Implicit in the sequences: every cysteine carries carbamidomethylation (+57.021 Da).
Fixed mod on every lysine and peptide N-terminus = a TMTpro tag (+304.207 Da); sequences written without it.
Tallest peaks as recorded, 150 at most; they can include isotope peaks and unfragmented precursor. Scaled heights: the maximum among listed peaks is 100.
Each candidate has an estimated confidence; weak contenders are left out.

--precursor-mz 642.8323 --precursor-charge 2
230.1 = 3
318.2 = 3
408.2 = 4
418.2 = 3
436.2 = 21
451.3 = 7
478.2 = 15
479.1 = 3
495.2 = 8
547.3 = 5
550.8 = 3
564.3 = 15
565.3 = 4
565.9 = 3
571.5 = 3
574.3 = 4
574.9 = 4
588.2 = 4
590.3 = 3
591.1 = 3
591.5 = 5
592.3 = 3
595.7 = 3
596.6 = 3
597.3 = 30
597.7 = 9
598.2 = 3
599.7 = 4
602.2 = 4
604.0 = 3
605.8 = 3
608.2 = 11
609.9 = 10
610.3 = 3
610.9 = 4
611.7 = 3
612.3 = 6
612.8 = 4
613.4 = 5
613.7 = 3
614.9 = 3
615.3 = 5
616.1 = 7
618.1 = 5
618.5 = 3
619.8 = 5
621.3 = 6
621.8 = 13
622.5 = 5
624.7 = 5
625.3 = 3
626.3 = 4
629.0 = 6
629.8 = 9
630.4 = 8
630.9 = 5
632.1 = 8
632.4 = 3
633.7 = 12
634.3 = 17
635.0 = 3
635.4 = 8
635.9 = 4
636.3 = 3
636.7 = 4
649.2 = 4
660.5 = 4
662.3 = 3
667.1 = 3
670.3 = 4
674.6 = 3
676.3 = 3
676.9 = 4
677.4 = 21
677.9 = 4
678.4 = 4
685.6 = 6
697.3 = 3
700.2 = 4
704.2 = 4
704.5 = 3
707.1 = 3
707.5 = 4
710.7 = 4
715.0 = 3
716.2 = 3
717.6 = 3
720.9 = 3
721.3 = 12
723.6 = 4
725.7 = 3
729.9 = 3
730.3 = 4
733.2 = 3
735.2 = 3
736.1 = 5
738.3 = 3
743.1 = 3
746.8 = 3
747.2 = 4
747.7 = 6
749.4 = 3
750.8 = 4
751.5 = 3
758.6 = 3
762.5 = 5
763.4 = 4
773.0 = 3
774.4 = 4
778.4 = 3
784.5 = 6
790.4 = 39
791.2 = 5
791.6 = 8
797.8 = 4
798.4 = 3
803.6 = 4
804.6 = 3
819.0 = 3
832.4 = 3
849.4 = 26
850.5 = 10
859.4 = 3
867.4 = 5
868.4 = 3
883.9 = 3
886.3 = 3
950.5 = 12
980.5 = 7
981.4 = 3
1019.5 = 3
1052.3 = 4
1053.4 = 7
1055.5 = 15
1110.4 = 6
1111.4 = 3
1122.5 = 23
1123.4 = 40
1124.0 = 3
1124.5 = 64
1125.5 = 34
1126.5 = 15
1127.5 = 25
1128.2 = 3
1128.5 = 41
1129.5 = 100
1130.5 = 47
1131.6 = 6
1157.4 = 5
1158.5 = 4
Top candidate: MQIICCR, near certain, 99%
Modifications: only the fixed ones
Monoisotopic mass: 1283.6473 Da
Neutral mass: 1283.650 Da
Residues the ladder does not order: C6-R7
Identified fragments:
790.4,b4+
849.4,y6+
436.2,b1+
677.4,b3+
564.3,b2+
478.2,y3-NH3+
950.5,b5+
721.3,y5+
633.7,precursor-H2O++
608.2,y4+
850.5,y6+ isotope
495.2,y3+
547.3,b2-NH3+
408.2,a1+
565.3,b2+ isotope
479.1,y3-NH3+ isotope

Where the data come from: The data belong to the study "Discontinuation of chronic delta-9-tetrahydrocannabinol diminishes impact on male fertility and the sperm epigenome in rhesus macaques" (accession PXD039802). The sample analysed here came from Macaca mulatta. Experimental condition: run type: fraction series; material: seminal fluid; mixed conditions: pre-THC, moderate THC, heavy THC and post-discontinuation samples plus pooled reference. Proteins were proteolysed with trypsin. Source instrument: Orbitrap Fusion. Fragment tolerance: 0.5 m/z.